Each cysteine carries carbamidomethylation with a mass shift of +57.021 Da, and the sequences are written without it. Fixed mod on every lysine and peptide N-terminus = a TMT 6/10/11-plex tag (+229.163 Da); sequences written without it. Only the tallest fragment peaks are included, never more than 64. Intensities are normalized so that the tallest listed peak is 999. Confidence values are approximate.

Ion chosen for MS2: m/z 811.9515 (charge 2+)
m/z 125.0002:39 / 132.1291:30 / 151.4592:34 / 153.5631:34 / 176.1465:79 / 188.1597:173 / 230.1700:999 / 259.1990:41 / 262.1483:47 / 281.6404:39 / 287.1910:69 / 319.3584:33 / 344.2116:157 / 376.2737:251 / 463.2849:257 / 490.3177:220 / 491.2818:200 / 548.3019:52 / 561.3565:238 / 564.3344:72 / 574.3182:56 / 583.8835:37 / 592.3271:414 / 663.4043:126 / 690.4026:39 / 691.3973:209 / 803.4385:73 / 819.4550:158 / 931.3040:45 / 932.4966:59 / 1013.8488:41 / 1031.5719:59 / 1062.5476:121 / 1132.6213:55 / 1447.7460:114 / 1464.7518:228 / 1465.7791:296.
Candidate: GGFTVQNEANK, probability 99%
Formula: C65[13C]8H117N17[15N]2O22 | Theoretical neutral mass: 1621.8830 Da | Intensity explained: 75% | Bond coverage: 10 of 10 | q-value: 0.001 | Protein's organism: Homo sapiens | Residues the ladder does not order: none
Assigned peaks:
whole tag	230.17
b4	592.33
a3	463.28
y1	376.27
y3	561.36
y2	490.32
b5	691.40
b3	491.28
b6	819.46
b2	344.21
a5	663.40
b8	1062.55
prec-NH3 2+	803.44
a4	564.33
b1	287.19
y6	932.50
y7	1031.57
b4-H2O	574.32
y8	1132.62
a1	259.20
y4	690.40

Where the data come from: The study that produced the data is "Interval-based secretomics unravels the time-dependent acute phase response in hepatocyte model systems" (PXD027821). Species: Homo sapiens. Sample details: material: secretome (cell culture supernatant). The proteins underwent trypsin digestion. Which instrument? Q Exactive.